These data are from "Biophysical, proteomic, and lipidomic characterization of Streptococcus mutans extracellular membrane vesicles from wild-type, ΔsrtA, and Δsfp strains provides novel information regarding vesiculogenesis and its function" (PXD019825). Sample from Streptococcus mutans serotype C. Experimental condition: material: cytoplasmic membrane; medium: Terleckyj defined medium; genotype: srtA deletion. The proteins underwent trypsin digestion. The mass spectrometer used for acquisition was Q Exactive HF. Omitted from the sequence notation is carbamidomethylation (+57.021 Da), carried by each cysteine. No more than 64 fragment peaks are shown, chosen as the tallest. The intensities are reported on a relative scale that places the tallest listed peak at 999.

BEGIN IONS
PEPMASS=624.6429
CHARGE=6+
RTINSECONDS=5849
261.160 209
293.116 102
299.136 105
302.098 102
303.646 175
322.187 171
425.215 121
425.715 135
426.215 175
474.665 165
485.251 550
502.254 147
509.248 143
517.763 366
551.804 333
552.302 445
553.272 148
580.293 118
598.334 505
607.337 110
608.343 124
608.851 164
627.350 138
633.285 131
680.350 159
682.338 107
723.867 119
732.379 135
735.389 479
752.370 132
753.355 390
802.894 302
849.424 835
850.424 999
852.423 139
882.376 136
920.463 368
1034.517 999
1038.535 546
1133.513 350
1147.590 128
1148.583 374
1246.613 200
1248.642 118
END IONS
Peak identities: 1034.517: y8 | 485.251: y3 | 598.334: y4 | 735.389: y5 | 753.355: b12-NH3 2+ | 920.463: y7 | 517.763: y8 2+ | 1133.513: b9 | 802.894: y14-NH3 2+ | 261.160: b2 | 1246.613: b10 | 322.187: y2 | 680.350: y11-NH3 2+ | 509.248: y8-NH3 2+ | 852.423: y15-NH3 2+ | 732.379: y12 2+ | 752.370: y13-NH3 2+ | 633.285: b5 | 1147.590: y9 | 723.867: y12-NH3 2+ | 1248.642: y10 | 302.098: int. GED
Ranking:
  FIENEEGKWLYLGEDGAAVTGSQTINGQHLYFR, 90%
Calculated monoisotopic mass: 3741.8063 Da
Cleavages seen: 13 of 32
From protein: Glucosyltransferase-I (gtfB, P08987)
Protein positions: 1217-1249
Neutral mass: 3741.814 Da